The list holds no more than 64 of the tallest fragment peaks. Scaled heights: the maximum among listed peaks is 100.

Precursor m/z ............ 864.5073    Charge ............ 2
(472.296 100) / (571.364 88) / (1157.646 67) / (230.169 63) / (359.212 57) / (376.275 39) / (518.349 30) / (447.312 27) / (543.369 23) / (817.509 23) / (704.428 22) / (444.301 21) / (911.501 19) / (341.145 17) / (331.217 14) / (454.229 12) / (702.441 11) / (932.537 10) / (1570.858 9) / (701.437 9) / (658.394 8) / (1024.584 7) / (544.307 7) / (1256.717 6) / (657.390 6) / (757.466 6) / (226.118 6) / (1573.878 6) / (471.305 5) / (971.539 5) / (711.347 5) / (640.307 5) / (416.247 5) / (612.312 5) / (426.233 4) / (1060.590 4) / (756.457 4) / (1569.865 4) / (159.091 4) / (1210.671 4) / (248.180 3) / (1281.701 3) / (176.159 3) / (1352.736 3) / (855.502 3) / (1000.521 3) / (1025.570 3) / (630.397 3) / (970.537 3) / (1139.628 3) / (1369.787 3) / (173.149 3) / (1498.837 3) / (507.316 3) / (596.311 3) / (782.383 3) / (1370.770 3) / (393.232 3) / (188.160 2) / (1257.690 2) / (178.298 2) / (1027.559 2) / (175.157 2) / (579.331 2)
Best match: [+229.1629]-ELVPQDLWAAK[+229.1629] [confident, 99%]
Molecular formula: C75[13C]8H132N16[15N]2O21; Calculated monoisotopic mass: 1727.0024 Da; Precursor mass error: -1.3 ppm; Matched intensity: 82%; Cleavages seen: 10 of 10; Observed mass: 1727.000 Da
Labelled peaks: 472.296: b2+; 571.364: b3+; 1157.646: y8+; 230.169: intact tag; 359.212: b1+; 376.275: y1+; 518.349: y3+; 447.312: y2+; 543.369: a3+; 817.509: y5+; 704.428: y4+; 444.301: a2+; 911.501: b6+; 341.145: PQD internal; 331.217: a1+; 454.229: PQDL internal; 932.537: y6+; 1024.584: b7+; 1256.717: y9+; 226.118: PQ internal; 711.347: PQDLWA internal; 640.307: PQDLW internal; 1060.590: y7+; 159.091: Imm-W; 1210.671: b8+; 1281.701: b9+; 1352.736: b10+; 855.502: p-H2O++; 1139.628: y8-H2O+; 579.331: y8++

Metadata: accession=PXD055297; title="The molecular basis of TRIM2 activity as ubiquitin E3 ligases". The study covers Homo sapiens and Mus musculus. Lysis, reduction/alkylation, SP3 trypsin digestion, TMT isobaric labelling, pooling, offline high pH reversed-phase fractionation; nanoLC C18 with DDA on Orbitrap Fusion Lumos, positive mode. The sample: method: TMT isobaric labelling, high pH reversed-phase fractionation, nanoLC-MS/MS DDA; fraction: fraction 3. Protease: trypsin. The spectra were recorded with HCD fragmentation.